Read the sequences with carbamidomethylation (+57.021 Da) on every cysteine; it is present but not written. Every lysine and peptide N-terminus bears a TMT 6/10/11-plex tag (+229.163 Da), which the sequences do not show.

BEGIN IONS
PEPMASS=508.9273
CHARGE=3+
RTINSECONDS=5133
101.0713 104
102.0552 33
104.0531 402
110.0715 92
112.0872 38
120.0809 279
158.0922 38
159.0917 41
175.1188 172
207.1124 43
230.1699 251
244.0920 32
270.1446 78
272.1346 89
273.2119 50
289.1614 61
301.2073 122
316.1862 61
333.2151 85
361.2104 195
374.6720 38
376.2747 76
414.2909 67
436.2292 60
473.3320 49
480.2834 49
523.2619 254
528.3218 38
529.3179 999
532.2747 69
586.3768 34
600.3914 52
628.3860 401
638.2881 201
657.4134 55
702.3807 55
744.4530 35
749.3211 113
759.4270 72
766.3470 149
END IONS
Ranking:
- ALDVMQDSFNR (near certain, 99%)
Theoretical neutral mass: 1523.7605 Da; Precursor error: -0.3 ppm; Backbone bonds with an ion: 10 of 10; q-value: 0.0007; From protein: Clusterin (CLU, P25473); Protein positions: 172-182; Protein's organism: Canis lupus; Precursor neutral mass: 1523.760 Da; Residues whose order the peaks leave open: none
Fragment ions: 175.1188 y(1) +R, 289.1614 y(2) +N, 436.2292 y(3) +F, 523.2619 y(4) +S, 638.2881 y(5) +D, 766.3470 y(6) +Q, 301.2073 b(1) +A, 414.2909 b(2) +L, 529.3179 b(3) +D, 628.3860 b(4) +V, 759.4270 b(5) +M, 158.0922 y(1)-NH3, 272.1346 y(2)-NH3, 749.3211 y(6)-NH3, 374.6720 y(6)-H2O 2+, 273.2119 a(1), 600.3914 a(4), 244.0920 int(QD), 101.0713 immonium Q, 104.0531 immonium M, 112.0872 immonium R-NH3, 120.0809 immonium F, 230.1699 tag ion

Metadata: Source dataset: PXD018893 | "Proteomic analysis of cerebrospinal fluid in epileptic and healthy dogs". The sample was prepared from Canis lupus familiaris. Sample conditions: material: cerebrospinal fluid. The sample was digested using trypsin. Tandem mass spectra were obtained on Q Exactive Plus.